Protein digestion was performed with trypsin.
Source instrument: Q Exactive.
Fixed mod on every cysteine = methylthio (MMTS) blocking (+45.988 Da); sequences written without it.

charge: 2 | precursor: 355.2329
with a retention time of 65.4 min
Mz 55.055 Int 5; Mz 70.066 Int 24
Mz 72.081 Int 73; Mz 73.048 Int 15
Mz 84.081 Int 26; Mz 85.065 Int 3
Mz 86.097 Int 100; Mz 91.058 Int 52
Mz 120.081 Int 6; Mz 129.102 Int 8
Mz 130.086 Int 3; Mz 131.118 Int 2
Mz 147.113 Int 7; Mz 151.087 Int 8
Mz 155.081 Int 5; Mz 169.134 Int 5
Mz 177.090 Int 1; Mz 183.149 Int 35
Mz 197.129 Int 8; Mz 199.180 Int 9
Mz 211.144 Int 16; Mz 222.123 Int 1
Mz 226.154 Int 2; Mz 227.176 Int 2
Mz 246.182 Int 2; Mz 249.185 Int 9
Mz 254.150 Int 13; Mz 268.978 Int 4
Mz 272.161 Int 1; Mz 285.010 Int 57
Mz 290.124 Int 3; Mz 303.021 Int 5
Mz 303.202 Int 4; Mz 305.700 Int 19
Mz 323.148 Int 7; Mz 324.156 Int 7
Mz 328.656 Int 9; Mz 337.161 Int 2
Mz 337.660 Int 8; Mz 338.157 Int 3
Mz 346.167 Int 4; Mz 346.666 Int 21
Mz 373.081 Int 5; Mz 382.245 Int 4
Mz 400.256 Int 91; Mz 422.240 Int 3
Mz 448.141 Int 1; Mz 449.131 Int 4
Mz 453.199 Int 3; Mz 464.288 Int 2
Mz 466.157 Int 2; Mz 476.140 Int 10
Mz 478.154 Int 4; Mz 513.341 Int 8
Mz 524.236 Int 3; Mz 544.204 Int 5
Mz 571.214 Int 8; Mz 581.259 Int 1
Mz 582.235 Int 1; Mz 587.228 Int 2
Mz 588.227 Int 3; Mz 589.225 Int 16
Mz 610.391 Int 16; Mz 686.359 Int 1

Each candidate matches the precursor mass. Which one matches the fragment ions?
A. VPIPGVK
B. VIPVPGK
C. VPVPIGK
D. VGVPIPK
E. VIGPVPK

Select A (VPIPGVK). Matching the b and y ions to the spectrum gives 9 for A, 4 for B, 5 for C, 3 for D and 3 for E.

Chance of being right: 99%
Matched peaks: {"70.066": "imm(P)", "72.081": "imm(V)", "84.081": "imm(K-NH3)", "86.097": "imm(L/I)", "129.102": "y1-H2O", "130.086": "y1-NH3", "147.113": "y1", "155.081": "internal PG", "169.134": "a2", "183.149": "internal PI-CO", "197.129": "b2", "211.144": "internal PI", "246.182": "y2", "254.150": "internal PGV", "303.202": "y3", "305.700": "y6 2+", "382.245": "y4-H2O", "400.256": "y4", "464.288": "b5", "513.341": "y5", "610.391": "y6"}